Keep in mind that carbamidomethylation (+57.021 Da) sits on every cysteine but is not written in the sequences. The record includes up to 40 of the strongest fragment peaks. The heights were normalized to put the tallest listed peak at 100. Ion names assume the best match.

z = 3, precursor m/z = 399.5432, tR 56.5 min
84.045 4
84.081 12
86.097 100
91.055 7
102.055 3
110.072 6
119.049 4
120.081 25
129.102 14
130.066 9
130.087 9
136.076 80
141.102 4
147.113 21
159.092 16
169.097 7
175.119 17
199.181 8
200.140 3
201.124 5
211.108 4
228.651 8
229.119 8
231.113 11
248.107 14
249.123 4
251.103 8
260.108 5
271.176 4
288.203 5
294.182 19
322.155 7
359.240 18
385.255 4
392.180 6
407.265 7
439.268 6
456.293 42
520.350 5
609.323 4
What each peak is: L/I immonium (86.097), Y immonium (136.076), internal PA-CO (141.102), W immonium (159.092), internal PA (169.097), y_1 (175.119), a_2 (201.124), b_2-H2O (211.108), y_4^2 (228.651), b_2 (229.119), y_2-NH3 (271.176), y_2 (288.203), y_3 (359.240), b_3 (392.180), y_4-NH3 (439.268), y_4 (456.293)
Proposed peptide: LDYWYPAIR
Probability correct: 0.99
Competing matches: none
PTMs: none
Calculated monoisotopic mass: 1195.6026 Da
Explained intensity: 60%
Bonds covered: 6 of 8
Stretches of unproven order: L1-D2, W4-Y5

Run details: The peptides come from proteins digested with trypsin. Note that fragmentation was by HCD.